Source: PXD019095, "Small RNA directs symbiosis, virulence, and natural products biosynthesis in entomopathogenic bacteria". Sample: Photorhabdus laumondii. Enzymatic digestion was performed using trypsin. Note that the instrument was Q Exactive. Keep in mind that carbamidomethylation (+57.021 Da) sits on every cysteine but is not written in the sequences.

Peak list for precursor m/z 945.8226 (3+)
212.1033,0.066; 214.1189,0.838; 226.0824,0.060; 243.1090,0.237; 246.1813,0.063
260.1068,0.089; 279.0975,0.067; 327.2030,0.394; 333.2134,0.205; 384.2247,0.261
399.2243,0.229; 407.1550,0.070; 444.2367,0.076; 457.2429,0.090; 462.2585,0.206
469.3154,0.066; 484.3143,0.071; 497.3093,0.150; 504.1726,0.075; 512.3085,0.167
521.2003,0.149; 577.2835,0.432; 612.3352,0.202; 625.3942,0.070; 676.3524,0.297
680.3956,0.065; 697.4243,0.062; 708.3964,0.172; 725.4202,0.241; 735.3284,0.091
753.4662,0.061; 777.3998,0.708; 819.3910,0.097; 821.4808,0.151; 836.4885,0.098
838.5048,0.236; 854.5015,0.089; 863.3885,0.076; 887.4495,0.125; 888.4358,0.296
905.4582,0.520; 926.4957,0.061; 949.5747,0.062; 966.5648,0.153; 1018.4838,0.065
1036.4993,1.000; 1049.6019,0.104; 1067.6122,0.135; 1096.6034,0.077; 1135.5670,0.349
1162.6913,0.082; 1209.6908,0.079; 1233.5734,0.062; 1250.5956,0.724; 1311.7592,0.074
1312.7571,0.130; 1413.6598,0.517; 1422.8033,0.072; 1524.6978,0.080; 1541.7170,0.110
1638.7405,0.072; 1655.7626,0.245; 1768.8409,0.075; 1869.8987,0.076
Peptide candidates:
1) NVLGLDLLQTLNQYDVMQTVDESVK [firm]
Modifications: none; Share of listed intensity explained: 86%; Backbone bonds with an ion: 22 of 24; Protein's organism: Photorhabdus laumondii; Order not shown by the fragments: N1-V2, V24-K25
Interpreted peaks:
y9	1036.4993
b2	214.1189
y11	1250.5956
y7	777.3998
y8	905.4582
y12	1413.6598
y5	577.2835
b3	327.2030
y10	1135.5670
y6	676.3524
y8-NH3	888.4358
b4	384.2247
y14	1655.7626
b7	725.4202
internal NQ	243.1090
b8	838.5048
internal LGLD	399.2243
y4	462.2585
y3	333.2134
b6	612.3352
b7-NH3	708.3964
b9	966.5648
b8-NH3	821.4808
b5	497.3093
internal NQYD	521.2003
b10	1067.6122
y8-H2O	887.4495
y13	1541.7170
b10-H2O	1049.6019
internal QTLN	457.2429
internal MQ	260.1068
b11-H2O	1162.6913
y13-NH3	1524.6978
y16	1869.8987
y15	1768.8409
y14-NH3	1638.7405
b13	1422.8033
internal QYD	407.1550
internal YD	279.0975
a5	469.3154
y9-H2O	1018.4838
y2	246.1813
a7	697.4243
y11-NH3	1233.5734